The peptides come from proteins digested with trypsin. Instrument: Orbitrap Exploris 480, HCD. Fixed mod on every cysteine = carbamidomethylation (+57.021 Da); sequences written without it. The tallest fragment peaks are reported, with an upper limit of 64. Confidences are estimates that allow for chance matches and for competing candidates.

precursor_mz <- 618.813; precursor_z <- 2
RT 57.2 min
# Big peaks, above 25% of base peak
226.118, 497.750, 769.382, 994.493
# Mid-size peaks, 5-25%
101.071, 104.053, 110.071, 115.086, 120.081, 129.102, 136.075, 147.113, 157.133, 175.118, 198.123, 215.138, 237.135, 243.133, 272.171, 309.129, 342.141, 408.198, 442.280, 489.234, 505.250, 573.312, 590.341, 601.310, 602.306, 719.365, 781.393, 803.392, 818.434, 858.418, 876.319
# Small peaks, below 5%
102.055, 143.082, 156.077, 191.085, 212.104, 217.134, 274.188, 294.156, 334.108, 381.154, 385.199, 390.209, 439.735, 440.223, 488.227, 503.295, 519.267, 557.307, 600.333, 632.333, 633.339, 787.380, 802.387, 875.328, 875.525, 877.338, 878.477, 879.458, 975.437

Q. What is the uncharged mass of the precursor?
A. It comes to 1235.611 Da, via (m/z − 1.00728) × 2.

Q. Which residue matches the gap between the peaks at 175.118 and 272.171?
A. The residue mass of proline (P) is 97.053, which matches the gap of 97.053.

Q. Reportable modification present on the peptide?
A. No.

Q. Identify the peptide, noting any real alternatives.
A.
1. LEPQPDDAVPR (prob. 99%)

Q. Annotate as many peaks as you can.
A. y1 (175.118); y2 (272.171); y4 (442.280); y5 (557.307); y7 (769.382); y7^2 (385.199); y9 (994.493); y9^2 (497.750); b2 (243.133); y8-18^2 (440.223); y9-17^2 (489.234); a2 (215.138); imm. Q (101.071); imm. E (102.055)

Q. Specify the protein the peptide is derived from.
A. YcjX family protein (RL2645, Q1MFZ0, Rhizobium johnstonii), residues 76 to 86 (shared; other genes: 19).

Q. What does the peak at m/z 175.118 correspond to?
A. That peak, m/z 175.118, is y1: the last residue (R), charge 1+.